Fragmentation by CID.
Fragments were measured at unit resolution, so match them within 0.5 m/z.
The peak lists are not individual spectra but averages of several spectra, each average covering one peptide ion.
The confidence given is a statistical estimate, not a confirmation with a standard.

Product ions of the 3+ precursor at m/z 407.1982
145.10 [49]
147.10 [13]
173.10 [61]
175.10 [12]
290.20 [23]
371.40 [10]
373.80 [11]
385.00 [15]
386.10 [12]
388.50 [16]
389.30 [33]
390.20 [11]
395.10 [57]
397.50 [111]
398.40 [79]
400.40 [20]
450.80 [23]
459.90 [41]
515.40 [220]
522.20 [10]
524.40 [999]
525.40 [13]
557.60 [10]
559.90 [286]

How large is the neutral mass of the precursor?
(m/z − 1.00728) × 3 = 1218.573 Da.

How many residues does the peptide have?
It has 10 residues.

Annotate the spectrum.
y2 +DR at 290.20 | y6^2 at 395.10 | y7^2 +E at 459.90 | y8^2 +E at 524.40 | y9^2 +A at 559.90 | b2 +TA at 173.10 | y7-H2O^2 at 450.80 | y8-H2O^2 at 515.40 | a2 at 145.10

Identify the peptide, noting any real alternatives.
TAEELEKEDR - almost certain, 99%